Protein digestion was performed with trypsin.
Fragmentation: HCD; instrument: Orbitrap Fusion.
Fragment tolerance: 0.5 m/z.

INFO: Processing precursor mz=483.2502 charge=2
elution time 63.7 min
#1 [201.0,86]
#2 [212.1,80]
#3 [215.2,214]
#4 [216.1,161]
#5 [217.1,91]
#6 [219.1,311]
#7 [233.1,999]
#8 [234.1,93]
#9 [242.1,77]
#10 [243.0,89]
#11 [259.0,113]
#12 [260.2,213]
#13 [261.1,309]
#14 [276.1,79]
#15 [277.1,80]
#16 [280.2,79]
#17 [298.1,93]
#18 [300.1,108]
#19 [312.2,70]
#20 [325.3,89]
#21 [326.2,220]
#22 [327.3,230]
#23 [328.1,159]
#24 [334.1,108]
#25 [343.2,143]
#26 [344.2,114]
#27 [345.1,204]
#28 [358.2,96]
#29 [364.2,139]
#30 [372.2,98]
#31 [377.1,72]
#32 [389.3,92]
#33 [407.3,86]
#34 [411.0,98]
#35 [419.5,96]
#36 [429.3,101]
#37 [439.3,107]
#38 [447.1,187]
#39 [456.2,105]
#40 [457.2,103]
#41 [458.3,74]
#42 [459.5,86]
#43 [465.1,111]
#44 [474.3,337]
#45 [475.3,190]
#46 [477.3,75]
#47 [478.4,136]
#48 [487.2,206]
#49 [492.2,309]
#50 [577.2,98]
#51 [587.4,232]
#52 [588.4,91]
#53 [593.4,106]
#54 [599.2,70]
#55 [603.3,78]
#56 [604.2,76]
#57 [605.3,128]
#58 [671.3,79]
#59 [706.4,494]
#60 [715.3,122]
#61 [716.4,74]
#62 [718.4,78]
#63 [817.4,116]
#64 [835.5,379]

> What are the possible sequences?
QSEFLQTL
ID confidence: near certain

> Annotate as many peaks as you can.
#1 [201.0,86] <none>
#2 [212.1,80] <none>
#3 [215.2,214] <none>
#4 [216.1,161] <b2>
#5 [217.1,91] <none>
#6 [219.1,311] <none>
#7 [233.1,999] <y2>
#8 [234.1,93] <none>
#9 [242.1,77] <none>
#10 [243.0,89] <none>
#11 [259.0,113] <none>
#12 [260.2,213] <none>
#13 [261.1,309] <none>
#14 [276.1,79] <none>
#15 [277.1,80] <none>
#16 [280.2,79] <none>
#17 [298.1,93] <none>
#18 [300.1,108] <none>
#19 [312.2,70] <none>
#20 [325.3,89] <none>
#21 [326.2,220] <none>
#22 [327.3,230] <none>
#23 [328.1,159] <none>
#24 [334.1,108] <none>
#25 [343.2,143] <y3-18>
#26 [344.2,114] <none>
#27 [345.1,204] <b3>
#28 [358.2,96] <none>
#29 [364.2,139] <none>
#30 [372.2,98] <none>
#31 [377.1,72] <none>
#32 [389.3,92] <none>
#33 [407.3,86] <none>
#34 [411.0,98] <none>
#35 [419.5,96] <none>
#36 [429.3,101] <none>
#37 [439.3,107] <none>
#38 [447.1,187] <none>
#39 [456.2,105] <y4-18>
#40 [457.2,103] <none>
#41 [458.3,74] <none>
#42 [459.5,86] <none>
#43 [465.1,111] <none>
#44 [474.3,337] <none>
#45 [475.3,190] <none>
#46 [477.3,75] <none>
#47 [478.4,136] <none>
#48 [487.2,206] <none>
#49 [492.2,309] <b4>
#50 [577.2,98] <none>
#51 [587.4,232] <b5-18>
#52 [588.4,91] <b5-18 isotope>
#53 [593.4,106] <none>
#54 [599.2,70] <none>
#55 [603.3,78] <y5-18>
#56 [604.2,76] <none>
#57 [605.3,128] <b5>
#58 [671.3,79] <none>
#59 [706.4,494] <none>
#60 [715.3,122] <b6-18>
#61 [716.4,74] <none>
#62 [718.4,78] <none>
#63 [817.4,116] <b7-17>
#64 [835.5,379] <none>

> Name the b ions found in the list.
b2, b3, b4 and b5.

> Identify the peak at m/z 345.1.
The ion observed at m/z 345.1 is b3. It represents the first 3 residues (QSE), charge 1+.